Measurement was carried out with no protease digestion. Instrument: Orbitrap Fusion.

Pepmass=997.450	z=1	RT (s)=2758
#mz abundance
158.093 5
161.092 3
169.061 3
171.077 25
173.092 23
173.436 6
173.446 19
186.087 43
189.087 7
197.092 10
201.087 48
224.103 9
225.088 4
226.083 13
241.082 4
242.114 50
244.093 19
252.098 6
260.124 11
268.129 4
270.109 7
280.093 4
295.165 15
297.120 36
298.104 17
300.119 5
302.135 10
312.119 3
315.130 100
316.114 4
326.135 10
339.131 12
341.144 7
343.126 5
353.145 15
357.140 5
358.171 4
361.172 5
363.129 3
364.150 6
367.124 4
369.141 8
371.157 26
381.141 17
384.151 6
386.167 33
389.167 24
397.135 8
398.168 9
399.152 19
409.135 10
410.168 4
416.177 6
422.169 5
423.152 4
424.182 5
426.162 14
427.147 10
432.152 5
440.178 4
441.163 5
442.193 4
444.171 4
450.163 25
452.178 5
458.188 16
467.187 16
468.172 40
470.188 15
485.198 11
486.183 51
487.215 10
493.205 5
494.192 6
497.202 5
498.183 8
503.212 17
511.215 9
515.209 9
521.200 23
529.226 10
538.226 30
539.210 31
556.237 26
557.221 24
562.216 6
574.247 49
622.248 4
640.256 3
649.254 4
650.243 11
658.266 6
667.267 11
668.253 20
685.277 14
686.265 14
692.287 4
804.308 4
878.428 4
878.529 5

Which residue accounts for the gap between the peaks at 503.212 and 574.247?
The spacing of 71.035 matches alanine (A), whose residue mass is 71.037.

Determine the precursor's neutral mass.
996.443 Da, i.e. (m/z − 1.00728) × 1.

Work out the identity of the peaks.
295.17 y2; 189.09 b2; 260.12 b3; 389.17 b4; 503.21 b5; 574.25 b6; 371.16 b4-H2O; 485.20 b5-H2O; 486.18 b5-NH3; 556.24 b6-H2O; 557.22 b6-NH3; 685.28 b7-H2O; 686.27 b7-NH3; 161.09 a2; 361.17 a4; 297.12 internal-AEN-H2O; 302.14 internal-TAE; 315.13 internal-AEN; 364.15 internal-AEY; 386.17 internal-AENA; 416.18 internal-TAEN; 444.17 internal-ENAE

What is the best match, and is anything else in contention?
STAENAEYL, 0.99

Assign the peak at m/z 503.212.
For m/z 503.212, the assignment is b5: the first 5 residues (STAEN), charge 1+.

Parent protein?
Epidermal growth factor receptor (EGFR, P00533), residues 1190 to 1198.

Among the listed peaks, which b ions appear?
b2, b3, b4, b5 and b6.

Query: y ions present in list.
y2.